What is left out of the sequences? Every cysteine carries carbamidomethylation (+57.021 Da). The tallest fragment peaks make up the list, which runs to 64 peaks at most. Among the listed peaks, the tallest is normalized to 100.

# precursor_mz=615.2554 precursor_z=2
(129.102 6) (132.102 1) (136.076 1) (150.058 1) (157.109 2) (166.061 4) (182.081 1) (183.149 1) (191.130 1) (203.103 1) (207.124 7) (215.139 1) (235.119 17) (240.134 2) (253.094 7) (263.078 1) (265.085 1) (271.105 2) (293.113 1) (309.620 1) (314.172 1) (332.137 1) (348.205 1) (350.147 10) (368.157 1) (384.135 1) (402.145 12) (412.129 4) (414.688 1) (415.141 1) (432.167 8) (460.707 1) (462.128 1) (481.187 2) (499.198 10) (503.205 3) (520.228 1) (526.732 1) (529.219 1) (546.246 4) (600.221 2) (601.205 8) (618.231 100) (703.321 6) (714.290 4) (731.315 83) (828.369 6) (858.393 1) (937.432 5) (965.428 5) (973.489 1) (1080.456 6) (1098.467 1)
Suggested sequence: RCDADLPHDM [firm]
PTMs: only the fixed ones
Molecular formula: C48H76N16O18S2
Calculated mass: 1228.4965 Da
Mass error: -0.2 ppm
Matched intensity: 87%
Backbone bonds with an ion: 7 of 9
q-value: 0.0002
Organism: Caenorhabditis elegans
Precursor neutral mass: 1228.496 Da
Cleavage: one end was not made by the enzyme
Order taken from the database: R1-D3
Interpreted peaks:
y(1): 150.058
internal PH-CO: 207.124
internal PH: 235.119
internal HD: 253.094
y(2): 265.085
b(5)++: 309.620
internal LPH: 348.205
internal PHD: 350.147
y(3)-H2O: 384.135
y(3): 402.145
b(7)++: 414.688
b(3)-NH3: 415.141
b(3): 432.167
internal CDAD: 462.128
y(4)-H2O: 481.187
y(4): 499.198
b(4): 503.205
b(5)-H2O: 600.221
b(5)-NH3: 601.205
b(5): 618.231
a(6): 703.321
b(6)-NH3: 714.290
b(6): 731.315
b(7): 828.369
a(8): 937.432
b(8): 965.428
b(9): 1080.456

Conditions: The biological source of the sample is Caenorhabditis elegans. Sample details: strain: syp-4::ha(ie29); gfp::cosa-1(meIs8); genotype: HA-tagged SYP-4, GFP-tagged COSA-1; material: meiotic nuclei from germline; time: young adult (48 hours after L1); medium: peptone-enriched nematode growth medium with E. coli OP50; treatment: bait: anti-HA antibody (SYP-4::HA); extract: anti-HA immunoprecipitation, in-gel digestion. Enzyme: chymotrypsin.